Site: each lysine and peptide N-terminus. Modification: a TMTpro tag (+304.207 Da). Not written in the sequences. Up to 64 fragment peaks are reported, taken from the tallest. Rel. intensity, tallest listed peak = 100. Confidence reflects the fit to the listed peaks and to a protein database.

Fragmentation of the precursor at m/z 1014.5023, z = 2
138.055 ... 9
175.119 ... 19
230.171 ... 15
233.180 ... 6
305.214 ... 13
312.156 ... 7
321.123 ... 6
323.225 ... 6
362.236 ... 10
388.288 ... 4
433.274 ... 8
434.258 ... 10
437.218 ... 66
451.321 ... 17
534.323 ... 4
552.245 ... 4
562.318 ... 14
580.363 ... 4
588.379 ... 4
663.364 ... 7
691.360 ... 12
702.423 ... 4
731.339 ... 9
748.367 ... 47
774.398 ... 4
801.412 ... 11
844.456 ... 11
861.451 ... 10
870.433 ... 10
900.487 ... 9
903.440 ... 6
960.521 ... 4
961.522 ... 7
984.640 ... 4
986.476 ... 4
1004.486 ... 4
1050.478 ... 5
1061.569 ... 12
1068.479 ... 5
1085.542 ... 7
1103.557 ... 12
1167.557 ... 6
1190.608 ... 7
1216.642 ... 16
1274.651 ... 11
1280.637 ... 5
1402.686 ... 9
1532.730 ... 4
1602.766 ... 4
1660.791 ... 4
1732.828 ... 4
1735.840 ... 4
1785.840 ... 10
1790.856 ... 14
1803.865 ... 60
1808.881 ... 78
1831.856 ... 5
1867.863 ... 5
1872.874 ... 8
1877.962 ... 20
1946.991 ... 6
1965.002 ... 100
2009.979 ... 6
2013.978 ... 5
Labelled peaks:
| m/z | ion |
|---|---|
| 175.119 | y1 +R |
| 437.218 | y3 +VM[+31.9898] |
| 552.245 | y4 +D |
| 748.367 | y6 +PV |
| 861.451 | y7 +I |
| 960.521 | y8 +V |
| 1061.569 | y9 +T |
| 1190.608 | y10 +E |
| 362.236 | b1 +G |
| 433.274 | b2 +A |
| 562.318 | b3 +E |
| 691.360 | b4 +E |
| 1068.479 | b7 +M[+15.9949]ET |
| 1167.557 | b8 +V |
| 1280.637 | b9 +I |
| 321.123 | y2-NH3 |
| 731.339 | y6-NH3 |
| 1402.686 | y12-CH4SO |
| 1602.766 | y14-CH4SO |
| 774.398 | b5-CH4SO |
| 903.440 | b6-CH4SO |
| 1004.486 | b7-CH4SO |
| 1050.478 | b7-H2O |
| 1103.557 | b8-CH4SO |
| 1216.642 | b9-CH4SO |
| 534.323 | a3 |
| 663.364 | a4 |
| 312.156 | internal-PVD |
| 305.214 | cleaved tag |
Candidate: GAEEM[+15.9949]ETVIPVDVM[+31.9898]R [0.90]
Theoretical neutral mass: 2026.9876 Da
Mass error: +1.2 ppm
Taxon: Homo sapiens
Neutral mass: 2026.990 Da

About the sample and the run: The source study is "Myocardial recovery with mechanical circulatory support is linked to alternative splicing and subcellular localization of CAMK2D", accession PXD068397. The sample comes from Homo sapiens. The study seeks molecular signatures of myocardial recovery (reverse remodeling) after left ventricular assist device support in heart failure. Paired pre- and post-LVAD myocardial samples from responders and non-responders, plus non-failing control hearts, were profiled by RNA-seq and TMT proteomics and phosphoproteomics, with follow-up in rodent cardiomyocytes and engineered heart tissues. Proteins were cut into peptides with trypsin. Measured on Q Exactive HF-X. Peaks come from MaxQuant's processed lists, in which most multiply charged fragments are given as 1+.